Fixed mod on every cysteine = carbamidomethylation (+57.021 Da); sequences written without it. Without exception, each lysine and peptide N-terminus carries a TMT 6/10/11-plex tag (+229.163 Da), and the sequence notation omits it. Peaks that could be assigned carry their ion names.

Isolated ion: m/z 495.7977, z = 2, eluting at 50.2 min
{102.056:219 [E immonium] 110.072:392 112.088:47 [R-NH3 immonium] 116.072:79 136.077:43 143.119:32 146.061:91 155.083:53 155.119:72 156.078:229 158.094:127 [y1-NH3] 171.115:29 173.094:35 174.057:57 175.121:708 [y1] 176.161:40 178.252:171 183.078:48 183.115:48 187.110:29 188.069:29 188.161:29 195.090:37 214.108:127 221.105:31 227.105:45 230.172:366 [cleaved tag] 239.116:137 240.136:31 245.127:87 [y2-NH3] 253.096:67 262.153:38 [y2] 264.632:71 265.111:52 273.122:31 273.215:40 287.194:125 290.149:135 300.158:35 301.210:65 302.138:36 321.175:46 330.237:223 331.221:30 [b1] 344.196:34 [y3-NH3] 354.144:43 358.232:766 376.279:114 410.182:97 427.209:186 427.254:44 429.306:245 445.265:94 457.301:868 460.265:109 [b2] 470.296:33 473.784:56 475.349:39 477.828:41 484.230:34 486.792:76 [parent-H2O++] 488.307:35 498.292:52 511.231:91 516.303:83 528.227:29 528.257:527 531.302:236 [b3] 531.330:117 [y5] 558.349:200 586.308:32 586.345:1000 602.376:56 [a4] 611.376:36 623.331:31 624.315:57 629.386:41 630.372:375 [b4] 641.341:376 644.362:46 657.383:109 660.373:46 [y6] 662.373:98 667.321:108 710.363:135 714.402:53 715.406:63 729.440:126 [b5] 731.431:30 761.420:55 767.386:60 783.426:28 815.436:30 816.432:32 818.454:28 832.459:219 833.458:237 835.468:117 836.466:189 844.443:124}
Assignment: TEAVVSR
ID confidence: 98%
Chemical formula: C39[13C]4H76N11[15N]O14 | Theoretical neutral mass: 989.5708 Da | Precursor error: +10.1 ppm | Protein match: Transcriptional regulator, GntR family (Dhaf_2044, B8FRU3) | Neutral mass: 989.581 Da | Residues the ladder does not order: none

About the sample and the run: In terms of species, the sample is from Desulfitobacterium hafniense DCB-2. Proteolysis: trypsin. The spectra come from Orbitrap Fusion Lumos, and fragmentation was by HCD.